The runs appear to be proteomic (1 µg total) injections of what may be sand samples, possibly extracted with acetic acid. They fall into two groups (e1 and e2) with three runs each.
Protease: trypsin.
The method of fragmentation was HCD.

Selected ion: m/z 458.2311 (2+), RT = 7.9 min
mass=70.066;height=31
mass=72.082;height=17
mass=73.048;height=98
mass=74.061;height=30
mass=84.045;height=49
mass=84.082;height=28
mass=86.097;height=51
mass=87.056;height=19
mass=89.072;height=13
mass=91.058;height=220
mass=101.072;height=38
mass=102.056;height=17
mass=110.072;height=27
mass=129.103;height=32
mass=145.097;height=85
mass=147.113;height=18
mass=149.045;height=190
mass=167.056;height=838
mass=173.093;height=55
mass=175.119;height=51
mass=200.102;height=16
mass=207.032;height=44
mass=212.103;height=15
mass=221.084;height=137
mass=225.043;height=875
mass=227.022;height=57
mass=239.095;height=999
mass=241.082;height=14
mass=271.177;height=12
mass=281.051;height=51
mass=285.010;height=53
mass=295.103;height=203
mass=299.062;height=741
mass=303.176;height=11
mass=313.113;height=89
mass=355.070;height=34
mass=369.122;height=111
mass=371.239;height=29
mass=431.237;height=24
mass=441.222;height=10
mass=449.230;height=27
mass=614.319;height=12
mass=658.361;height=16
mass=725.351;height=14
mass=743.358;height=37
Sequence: TAENEPVR 90%
Formula: C37H62N12O15 | Calculated monoisotopic mass: 914.4458 Da | Mass error: +2.1 ppm | Bond coverage: 4 of 7 | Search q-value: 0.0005 | Neutral mass: 914.448 Da | Order not shown by the fragments: T1-A2, N4-E5, P6-V7
Peak assignments:
mass=70.066;height=31 (imm. P)
mass=72.082;height=17 (imm. V)
mass=73.048;height=98 (unknown)
mass=74.061;height=30 (a1)
mass=84.045;height=49 (imm. E-H2O)
mass=84.082;height=28 (unknown)
mass=86.097;height=51 (unknown)
mass=87.056;height=19 (imm. N)
mass=89.072;height=13 (unknown)
mass=91.058;height=220 (unknown)
mass=101.072;height=38 (unknown)
mass=102.056;height=17 (imm. E)
mass=110.072;height=27 (unknown)
mass=129.103;height=32 (unknown)
mass=145.097;height=85 (a2)
mass=147.113;height=18 (unknown)
mass=149.045;height=190 (unknown)
mass=167.056;height=838 (unknown)
mass=173.093;height=55 (b2)
mass=175.119;height=51 (y1)
mass=200.102;height=16 (unknown)
mass=207.032;height=44 (unknown)
mass=212.103;height=15 (unknown)
mass=221.084;height=137 (unknown)
mass=225.043;height=875 (unknown)
mass=227.022;height=57 (unknown)
mass=239.095;height=999 (unknown)
mass=241.082;height=14 (unknown)
mass=271.177;height=12 (unknown)
mass=281.051;height=51 (unknown)
mass=285.010;height=53 (unknown)
mass=295.103;height=203 (unknown)
mass=299.062;height=741 (unknown)
mass=303.176;height=11 (unknown)
mass=313.113;height=89 (unknown)
mass=355.070;height=34 (unknown)
mass=369.122;height=111 (unknown)
mass=371.239;height=29 (y3)
mass=431.237;height=24 (unknown)
mass=441.222;height=10 (unknown)
mass=449.230;height=27 (prec-H2O(2+))
mass=614.319;height=12 (y5)
mass=658.361;height=16 (unknown)
mass=725.351;height=14 (y6-H2O)
mass=743.358;height=37 (y6)